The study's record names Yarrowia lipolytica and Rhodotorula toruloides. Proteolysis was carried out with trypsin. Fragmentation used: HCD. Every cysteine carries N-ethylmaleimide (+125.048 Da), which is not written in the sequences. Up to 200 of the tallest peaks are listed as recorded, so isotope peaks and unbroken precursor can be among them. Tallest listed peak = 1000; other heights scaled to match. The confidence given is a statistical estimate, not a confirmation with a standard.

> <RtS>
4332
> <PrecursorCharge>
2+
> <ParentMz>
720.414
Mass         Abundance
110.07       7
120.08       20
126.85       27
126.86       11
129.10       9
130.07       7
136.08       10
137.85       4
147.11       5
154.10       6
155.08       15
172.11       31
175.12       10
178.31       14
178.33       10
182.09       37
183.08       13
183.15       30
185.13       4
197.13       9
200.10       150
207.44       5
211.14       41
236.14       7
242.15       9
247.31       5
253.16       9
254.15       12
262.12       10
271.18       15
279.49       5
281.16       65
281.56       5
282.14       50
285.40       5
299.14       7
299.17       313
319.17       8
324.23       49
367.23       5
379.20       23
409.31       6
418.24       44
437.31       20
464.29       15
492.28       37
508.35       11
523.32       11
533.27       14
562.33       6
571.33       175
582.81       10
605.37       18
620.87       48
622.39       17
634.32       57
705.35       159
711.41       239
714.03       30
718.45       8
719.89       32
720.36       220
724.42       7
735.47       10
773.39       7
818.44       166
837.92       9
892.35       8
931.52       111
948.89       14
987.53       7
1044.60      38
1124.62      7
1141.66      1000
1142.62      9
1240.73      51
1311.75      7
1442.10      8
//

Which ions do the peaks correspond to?
y_1+ +R (175.12); y_3+ +GS (319.17); y_4+ +V (418.24); y_5+ +D (533.27); y_6+ +T (634.32); y_7+ +A (705.35); y_8+ +I (818.44); y_9+ +L (931.52); y_10+ +L (1044.60); y_11+ +P (1141.66); y_11++ (571.33); y_12+ +V (1240.73); y_12++ (620.87); y_13+ +A (1311.75); b_2+ +QA (200.10); b_3+ +V (299.17); b_6+ +PLL (622.39); b_7+ +I (735.47); y_11-H2O++ (562.33); b_2-H2O+ (182.09); b_2-NH3+ (183.08); b_3-H2O+ (281.16); b_3-NH3+ (282.14); b_4-NH3+ (379.20); b_5-NH3+ (492.28); b_6-NH3+ (605.37); b_7-NH3+ (718.45); a_2+ (172.11); a_3+ (271.18); p-H2O++ (711.41); int PL-CO (183.15); int IA (185.13); int VP (197.13); int PL (211.14); int PLL (324.23); int PLLI (437.31); int PLLIA (508.35)

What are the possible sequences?
QAVPLLIATDVGSR
Chance of being right: 99%
Competing matches: none close

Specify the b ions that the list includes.
b2, b3, b6 and b7.

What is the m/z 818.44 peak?
m/z 818.44, ion y_8+, the last 8 residues (IATDVGSR), charge 1+.

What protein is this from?
BY PROTMAP: gi|342321531|gb|EGU13464.1| ATP-dependent RNA helicase DBP8 [Rhodotorula glutinis ATCC 204091] (FGENESH: predicted gene_8.305, A0A0K3CFT9, Rhodotorula toruloides), residues 378 to 391 (not unique: other genes encoding it, 3).

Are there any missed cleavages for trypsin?
No missed cleavages.